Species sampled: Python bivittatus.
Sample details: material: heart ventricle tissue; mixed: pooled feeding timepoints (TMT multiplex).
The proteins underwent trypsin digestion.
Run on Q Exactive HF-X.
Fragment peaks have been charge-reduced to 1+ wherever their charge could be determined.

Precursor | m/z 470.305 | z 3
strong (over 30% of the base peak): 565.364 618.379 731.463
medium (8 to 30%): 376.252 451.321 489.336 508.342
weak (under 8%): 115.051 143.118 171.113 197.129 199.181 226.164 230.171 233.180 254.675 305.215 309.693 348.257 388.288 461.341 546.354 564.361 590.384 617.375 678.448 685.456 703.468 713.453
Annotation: 451.32 (y1); 226.16 (y1^2+); 508.34 (y2); 254.68 (y2^2+); 565.36 (y3); 678.45 (y4); 376.25 (b1); 489.34 (b2); 618.38 (b3); 731.46 (b4); 713.45 (b4-H2O); 348.26 (a1); 461.34 (a2); 590.38 (a3); 703.47 (a4); 115.05 (int. GG); 143.12 (int. LG-CO); 171.11 (int. LG); 305.22 (tag ion)
Call: [TMTpro]-AIEILGGK[TMTpro], probability 99%
Modified residues: a TMTpro tag on the N-terminus and a TMTpro tag on K8
Calculated mass: 1407.8946 Da
Bond coverage: 7 of 7
Observed mass: 1407.893 Da